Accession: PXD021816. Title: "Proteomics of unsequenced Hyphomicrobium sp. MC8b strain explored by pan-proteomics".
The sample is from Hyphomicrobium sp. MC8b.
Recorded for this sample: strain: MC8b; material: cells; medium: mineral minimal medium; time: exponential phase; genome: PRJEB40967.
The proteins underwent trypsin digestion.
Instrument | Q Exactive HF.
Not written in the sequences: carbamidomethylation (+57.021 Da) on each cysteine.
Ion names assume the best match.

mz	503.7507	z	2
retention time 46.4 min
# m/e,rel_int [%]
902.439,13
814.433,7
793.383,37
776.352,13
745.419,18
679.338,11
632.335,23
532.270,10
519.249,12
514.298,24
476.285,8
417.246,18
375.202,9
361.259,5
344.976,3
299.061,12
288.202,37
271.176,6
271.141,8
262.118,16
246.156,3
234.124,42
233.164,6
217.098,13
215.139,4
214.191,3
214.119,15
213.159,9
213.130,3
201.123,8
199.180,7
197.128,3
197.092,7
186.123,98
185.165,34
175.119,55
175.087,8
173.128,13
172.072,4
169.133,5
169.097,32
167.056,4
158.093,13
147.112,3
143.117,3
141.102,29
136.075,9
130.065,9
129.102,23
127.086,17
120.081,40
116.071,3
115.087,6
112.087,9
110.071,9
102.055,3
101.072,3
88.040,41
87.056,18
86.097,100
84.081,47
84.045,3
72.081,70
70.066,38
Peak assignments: 175.119 -> y(1) | 288.202 -> y(2) | 417.246 -> y(3) | 532.270 -> y(4) | 679.338 -> y(5) | 793.383 -> y(6) | 214.119 -> b(2) | 158.093 -> y(1)-17 | 271.176 -> y(2)-17 | 776.352 -> y(6)-17 | 197.092 -> b(2)-17 | 87.056 -> a(1) | 186.123 -> a(2) | 234.124 -> int NF-28 | 262.118 -> int NF | 72.081 -> imm V | 84.045 -> imm E-18 | 86.097 -> imm L/I | 88.040 -> imm D | 102.055 -> imm E | 112.087 -> imm R-17 | 120.081 -> imm F
Proposed sequence: NVNFDELR
Conf.: confident
Calculated monoisotopic mass: 1005.4880 Da
Precursor error: -1.1 ppm
Measured neutral mass: 1005.487 Da
Order taken from the database: N1-V2